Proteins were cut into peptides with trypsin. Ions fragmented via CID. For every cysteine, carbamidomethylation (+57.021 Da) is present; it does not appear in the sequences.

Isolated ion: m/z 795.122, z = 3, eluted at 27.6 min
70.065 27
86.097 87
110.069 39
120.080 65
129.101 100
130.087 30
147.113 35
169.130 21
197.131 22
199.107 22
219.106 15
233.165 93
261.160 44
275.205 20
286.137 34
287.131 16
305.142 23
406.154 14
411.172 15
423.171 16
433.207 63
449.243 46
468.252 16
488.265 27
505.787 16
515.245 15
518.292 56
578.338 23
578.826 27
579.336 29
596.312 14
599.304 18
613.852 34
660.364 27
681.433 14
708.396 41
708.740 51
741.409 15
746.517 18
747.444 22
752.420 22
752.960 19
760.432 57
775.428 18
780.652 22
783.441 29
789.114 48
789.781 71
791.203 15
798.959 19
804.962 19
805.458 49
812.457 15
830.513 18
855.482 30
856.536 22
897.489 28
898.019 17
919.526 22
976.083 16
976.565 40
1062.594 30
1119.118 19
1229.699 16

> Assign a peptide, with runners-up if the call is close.
FLGDIKTPVLAAFLHGISNNKK, probability 0.99

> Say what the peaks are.
70.065 Imm-P
86.097 Imm-L/I
110.069 Imm-H
120.080 Imm-F
129.101 y1-H2O
130.087 y1-NH3
147.113 y1
199.107 internal TP
233.165 a2
261.160 b2
275.205 y2
286.137 internal LGD
433.207 b4
449.243 y8++
505.787 y9++
578.338 b11++
579.336 y10++
613.852 b12++
708.396 y20+++
747.444 y14-H2O++
760.432 y7
775.428 b7
789.114 precursor-H2O+++
804.962 y15++
812.457 b15++
855.482 y16++
897.489 y8
919.526 y17++
976.083 y18++
1119.118 b21++